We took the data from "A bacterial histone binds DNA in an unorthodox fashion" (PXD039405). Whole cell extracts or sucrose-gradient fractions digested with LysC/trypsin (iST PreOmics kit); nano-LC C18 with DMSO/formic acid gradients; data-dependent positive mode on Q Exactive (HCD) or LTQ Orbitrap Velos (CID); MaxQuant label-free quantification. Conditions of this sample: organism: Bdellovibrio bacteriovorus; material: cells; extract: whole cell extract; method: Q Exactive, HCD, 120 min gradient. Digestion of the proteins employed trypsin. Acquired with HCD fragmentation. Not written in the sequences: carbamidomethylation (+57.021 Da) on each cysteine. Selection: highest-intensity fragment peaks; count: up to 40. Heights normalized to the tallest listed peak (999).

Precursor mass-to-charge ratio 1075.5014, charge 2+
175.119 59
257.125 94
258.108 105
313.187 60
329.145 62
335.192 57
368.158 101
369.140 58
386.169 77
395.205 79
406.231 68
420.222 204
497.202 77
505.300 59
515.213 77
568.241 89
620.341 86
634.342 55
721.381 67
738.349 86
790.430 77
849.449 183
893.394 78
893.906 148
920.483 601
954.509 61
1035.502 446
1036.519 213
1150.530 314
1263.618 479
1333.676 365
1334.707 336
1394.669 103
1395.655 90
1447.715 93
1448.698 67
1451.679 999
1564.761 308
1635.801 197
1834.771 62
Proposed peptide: EGAQEALGMLDN(deam)AQTSISGTR
Estimated confidence: very high, 99%
Chemical formula: C86H144N26O36S
Calculated mass: 2148.9957 Da
Backbone bonds with an ion: 15 of 20
Species: Bdellovibrio bacteriovorus
What each peak is:
175.119	y1+
257.125	int. GAQ
258.108	b3+
329.145	int. AQE
368.158	b4-H2O+
369.140	b4-NH3+
386.169	b4+
420.222	y4+
497.202	b5-H2O+
515.213	b5+
568.241	b6-H2O+
620.341	y6+
721.381	y7+
738.349	b8-H2O+
849.449	y8+
920.483	y9+
1035.502	y10+
1150.530	y11+
1263.618	y12+
1394.669	y13+
1451.679	y14+
1564.761	y15+
1635.801	y16+